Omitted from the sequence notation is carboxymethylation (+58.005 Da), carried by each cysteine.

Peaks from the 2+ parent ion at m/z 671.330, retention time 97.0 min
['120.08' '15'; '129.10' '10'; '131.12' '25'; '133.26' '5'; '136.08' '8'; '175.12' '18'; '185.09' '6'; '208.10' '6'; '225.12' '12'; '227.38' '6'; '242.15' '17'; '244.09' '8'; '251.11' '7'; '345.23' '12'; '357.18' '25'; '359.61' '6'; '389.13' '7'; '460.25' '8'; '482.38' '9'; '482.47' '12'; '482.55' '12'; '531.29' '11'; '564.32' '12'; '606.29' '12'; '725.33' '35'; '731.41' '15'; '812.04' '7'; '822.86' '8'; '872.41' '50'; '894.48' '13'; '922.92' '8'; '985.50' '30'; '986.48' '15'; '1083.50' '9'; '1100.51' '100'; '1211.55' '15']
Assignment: LQDLFCFLER
Confidence: 99%
Formula: C61H92N14O18S
Calculated mass: 1340.6435 Da
Backbone bonds with an ion: 6 of 9
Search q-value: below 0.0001
From protein: Inositol 1,4,5-trisphosphate receptor-interacting protein (Itprip, Q3TNL8)
Location: 461-470
Organism: Mus musculus
Measured neutral mass: 1340.645 Da
Order taken from the database: L1-Q2, F7-E9
Ion assignments:
['120.08' '15' = immonium F; '129.10' '10' = ?; '131.12' '25' = ?; '133.26' '5' = ?; '136.08' '8' = ?; '175.12' '18' = y1; '185.09' '6' = ?; '208.10' '6' = ?; '225.12' '12' = b2-NH3; '227.38' '6' = ?; '242.15' '17' = b2; '244.09' '8' = int(QD); '251.11' '7' = ?; '345.23' '12' = ?; '357.18' '25' = b3; '359.61' '6' = ?; '389.13' '7' = ?; '460.25' '8' = ?; '482.38' '9' = ?; '482.47' '12' = ?; '482.55' '12' = ?; '531.29' '11' = ?; '564.32' '12' = y4; '606.29' '12' = ?; '725.33' '35' = y5; '731.41' '15' = ?; '812.04' '7' = ?; '822.86' '8' = ?; '872.41' '50' = y6; '894.48' '13' = ?; '922.92' '8' = ?; '985.50' '30' = y7; '986.48' '15' = ?; '1083.50' '9' = ?; '1100.51' '100' = y8; '1211.55' '15' = y9-NH3]

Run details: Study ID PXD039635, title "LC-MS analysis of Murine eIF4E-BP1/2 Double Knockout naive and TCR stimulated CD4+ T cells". Sample: Mus musculus. Recorded for this sample: material: CD4+ T cells. The protease used was trypsin. Instrument used: Orbitrap Fusion.